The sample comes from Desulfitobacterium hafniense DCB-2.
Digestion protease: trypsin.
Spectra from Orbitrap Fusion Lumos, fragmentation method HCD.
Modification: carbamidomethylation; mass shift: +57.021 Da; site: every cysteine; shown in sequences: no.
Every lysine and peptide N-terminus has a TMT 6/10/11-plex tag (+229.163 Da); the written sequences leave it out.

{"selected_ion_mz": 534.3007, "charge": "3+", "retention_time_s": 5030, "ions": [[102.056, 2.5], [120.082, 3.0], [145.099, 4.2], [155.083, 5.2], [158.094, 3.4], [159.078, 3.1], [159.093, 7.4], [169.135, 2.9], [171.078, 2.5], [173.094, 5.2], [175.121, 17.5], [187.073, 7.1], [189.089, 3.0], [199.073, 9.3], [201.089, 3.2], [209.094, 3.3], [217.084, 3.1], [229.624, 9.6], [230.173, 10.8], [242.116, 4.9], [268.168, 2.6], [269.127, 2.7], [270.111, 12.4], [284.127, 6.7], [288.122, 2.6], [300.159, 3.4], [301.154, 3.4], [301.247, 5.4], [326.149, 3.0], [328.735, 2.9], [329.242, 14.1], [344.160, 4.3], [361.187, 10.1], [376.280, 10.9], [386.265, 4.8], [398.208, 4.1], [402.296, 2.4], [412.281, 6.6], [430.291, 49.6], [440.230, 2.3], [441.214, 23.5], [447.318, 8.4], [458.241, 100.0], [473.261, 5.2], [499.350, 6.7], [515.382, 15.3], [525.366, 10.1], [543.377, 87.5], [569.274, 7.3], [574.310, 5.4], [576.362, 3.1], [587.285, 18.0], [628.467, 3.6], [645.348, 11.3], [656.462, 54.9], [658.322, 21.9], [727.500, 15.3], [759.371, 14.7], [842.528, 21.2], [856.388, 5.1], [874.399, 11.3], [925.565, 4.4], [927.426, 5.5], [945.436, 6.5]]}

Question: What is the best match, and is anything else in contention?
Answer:
* VTILADTAEPGER: 99%

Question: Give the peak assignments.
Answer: 102.056 immonium E | 145.099 int TA-28 | 155.083 int PG | 158.094 y1-17 | 159.078 int AD-28 | 173.094 int TA | 175.121 y1 | 187.073 int AD | 189.089 int DT-28 | 199.073 int DT-18 | 201.089 int AE | 217.084 int DT | 229.624 y4^2+ | 230.173 tag ion | 270.111 int ADT-18 | 284.127 int EPG | 288.122 int ADT | 300.159 int LAD | 301.247 a1 | 329.242 b1 | 344.160 y3-17 | 361.187 y3 | 402.296 a2 | 412.281 b2-18 | 430.291 b2 | 440.230 y4-18 | 441.214 y4-17 | 458.241 y4 | 515.382 a3 | 525.366 b3-18 | 543.377 b3 | 569.274 y5-18 | 587.285 y5 | 628.467 a4 | 656.462 b4 | 658.322 y6 | 727.500 b5 | 759.371 y7 | 842.528 b6 | 856.388 y8-18 | 874.399 y8 | 925.565 b7-18 | 927.426 y9-18 | 945.436 y9

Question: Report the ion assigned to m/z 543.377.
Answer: m/z: 543.377 | Ion: b3 | Description: the first 3 residues (VTI), charge 1+

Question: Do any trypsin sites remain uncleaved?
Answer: None present.

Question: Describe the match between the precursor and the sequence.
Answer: Computed m/z 534.2963, giving +8.2 ppm error.

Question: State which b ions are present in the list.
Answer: b1, b2, b3, b4, b5 and b6.